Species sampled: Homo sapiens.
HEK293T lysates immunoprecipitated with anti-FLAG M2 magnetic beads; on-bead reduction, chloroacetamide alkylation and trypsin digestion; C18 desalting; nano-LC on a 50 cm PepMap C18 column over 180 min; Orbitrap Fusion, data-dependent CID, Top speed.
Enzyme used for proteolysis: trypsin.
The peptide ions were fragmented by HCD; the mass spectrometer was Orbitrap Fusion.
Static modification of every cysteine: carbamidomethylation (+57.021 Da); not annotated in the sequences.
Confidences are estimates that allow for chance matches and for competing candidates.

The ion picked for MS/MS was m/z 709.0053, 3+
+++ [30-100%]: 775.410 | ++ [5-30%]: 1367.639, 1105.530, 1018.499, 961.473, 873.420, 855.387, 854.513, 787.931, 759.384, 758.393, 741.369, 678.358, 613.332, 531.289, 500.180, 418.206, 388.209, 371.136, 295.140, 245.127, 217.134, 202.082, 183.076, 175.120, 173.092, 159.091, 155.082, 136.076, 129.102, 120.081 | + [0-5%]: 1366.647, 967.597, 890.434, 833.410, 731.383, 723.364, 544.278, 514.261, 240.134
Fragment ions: 175.120: y(1); 418.206: y(3); 531.289: y(4); 678.358: y(5); 775.410: y(6); 388.209: y(6)++; 961.473: y(8); 1018.499: y(9); 1105.530: y(10); 1366.647: y(12); 873.420: b(8); 514.261: y(4)-NH3; 758.393: y(6)-NH3; 183.076: b(2)-H2O; 371.136: b(4)-H2O; 500.180: b(5)-H2O; 741.369: b(7)-H2O; 173.092: a(2); 202.082: internal-SGG; 217.134: internal-PF-CO; 245.127: internal-PF; 120.081: imm(F); 1367.639: y(12) iso1
Putative peptide: EAGMEKINFSGGEPFLQDR
Conf.: 99%
Mods: none; Formula: C92H141N25O31S; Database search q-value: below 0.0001; Observed mass: 2123.994 Da; Residues whose order the peaks leave open: E1-I7, G12-E13, Q17-D18